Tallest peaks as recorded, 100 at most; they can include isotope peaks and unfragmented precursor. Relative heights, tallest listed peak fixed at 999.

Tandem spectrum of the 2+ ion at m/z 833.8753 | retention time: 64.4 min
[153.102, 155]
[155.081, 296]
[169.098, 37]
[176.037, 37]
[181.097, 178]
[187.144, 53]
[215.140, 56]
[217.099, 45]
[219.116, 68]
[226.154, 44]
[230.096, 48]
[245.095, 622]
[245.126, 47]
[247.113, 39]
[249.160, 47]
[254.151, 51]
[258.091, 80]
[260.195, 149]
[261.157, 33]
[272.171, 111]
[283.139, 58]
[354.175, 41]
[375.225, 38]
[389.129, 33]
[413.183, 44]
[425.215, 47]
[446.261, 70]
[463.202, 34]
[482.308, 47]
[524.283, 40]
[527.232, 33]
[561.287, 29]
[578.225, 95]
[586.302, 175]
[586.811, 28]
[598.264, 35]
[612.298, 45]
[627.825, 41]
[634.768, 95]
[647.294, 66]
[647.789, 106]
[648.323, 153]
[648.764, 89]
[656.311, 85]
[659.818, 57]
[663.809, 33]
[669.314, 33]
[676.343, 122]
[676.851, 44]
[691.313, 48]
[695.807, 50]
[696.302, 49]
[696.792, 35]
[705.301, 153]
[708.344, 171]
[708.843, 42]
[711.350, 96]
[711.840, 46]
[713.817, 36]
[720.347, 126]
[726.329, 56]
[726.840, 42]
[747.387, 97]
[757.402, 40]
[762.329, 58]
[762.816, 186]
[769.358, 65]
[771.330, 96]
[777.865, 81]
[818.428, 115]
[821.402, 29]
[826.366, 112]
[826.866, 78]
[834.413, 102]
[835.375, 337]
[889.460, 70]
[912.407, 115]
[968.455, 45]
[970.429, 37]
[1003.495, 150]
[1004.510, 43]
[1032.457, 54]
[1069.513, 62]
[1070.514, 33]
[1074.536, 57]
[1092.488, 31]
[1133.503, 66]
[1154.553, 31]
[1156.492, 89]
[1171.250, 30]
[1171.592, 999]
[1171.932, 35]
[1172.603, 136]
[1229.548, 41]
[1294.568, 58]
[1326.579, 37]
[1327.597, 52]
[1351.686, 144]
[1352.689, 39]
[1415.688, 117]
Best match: LYPC(+57.02)TN(+0.98)C(+57.02)GM(+15.99)APLPR (75%)
Precursor neutral mass: 1665.736 Da
Marked peaks: a2 at 249.160, y2 at 272.171, y4 at 482.308, y7 at 757.402, y9-CH4SO at 968.455, y9 at 1032.457, y10-CH4SO at 1069.513, y10-CH4SO M+1 at 1070.514, y10 at 1133.503

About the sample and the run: Taxonomy: Cupriavidus metallidurans CH34. Digest: trypsin. Mass spectrometer: Orbitrap Exploris 480. Fragmentation method: HCD.